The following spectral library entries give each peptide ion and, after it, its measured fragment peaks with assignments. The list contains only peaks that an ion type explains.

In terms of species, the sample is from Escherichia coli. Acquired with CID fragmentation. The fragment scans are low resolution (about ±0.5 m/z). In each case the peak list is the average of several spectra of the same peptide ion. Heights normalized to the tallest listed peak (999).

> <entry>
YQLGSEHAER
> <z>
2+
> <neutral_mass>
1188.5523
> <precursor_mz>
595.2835
275.1: 116 <b2-NH3>
292.2: 333 <b2>
304.3: 31 <y2>
375.3: 72 <y3>
387.2: 28 <b3-H2O>
405.1: 132 <b3>
406.2: 29 <b3+i>
449.8: 239 <y8^2>
462.5: 41 <b4>
505.0: 185 <y9-H2O^2>
512.5: 162 <y4>
586.7: 359 <prec-H2O^2>
641.3: 90 <y5>
642.4: 39 <y5+i>
678.5: 38 <b6>
728.5: 127 <y6>
785.5: 659 <y7>
886.4: 71 <b8>
887.4: 20 <b8+i>
898.3: 999 <y8>
899.4: 334 <y8+i>
Estimated probability: 0.99

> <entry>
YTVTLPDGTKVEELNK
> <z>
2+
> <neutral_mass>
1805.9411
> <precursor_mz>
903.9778
447.1: 34 <b4-H2O>
503.3: 33 <y4>
550.3: 29 <a5>
560.2: 106 <b5-H2O>
561.2: 26 <b5-H2O+i>
578.2: 48 <b5>
615.5: 102 <y11^2>
632.3: 27 <y5>
722.5: 117 <y13^2>
731.4: 30 <y6>
772.1: 108 <b7-H2O>
773.1: 18 <b7-H2O+i>
1017.4: 178 <y9>
1018.4: 77 <y9+i>
1132.5: 25 <y10>
1175.4: 22 <b11>
1211.4: 105 <y11-H2O>
1212.4: 123 <y11-NH3>
1213.4: 47 <y11-NH3+i>
1229.4: 999 <y11>
1230.4: 527 <y11+i>
1304.4: 38 <b12>
1305.4: 22 <b12+i>
1342.4: 58 <y12>
1343.4: 34 <y12+i>
1433.5: 30 <b13>
1434.6: 19 <b13+i>
1546.4: 24 <b14>
1547.4: 17 <b14+i>
Estimated probability: 0.99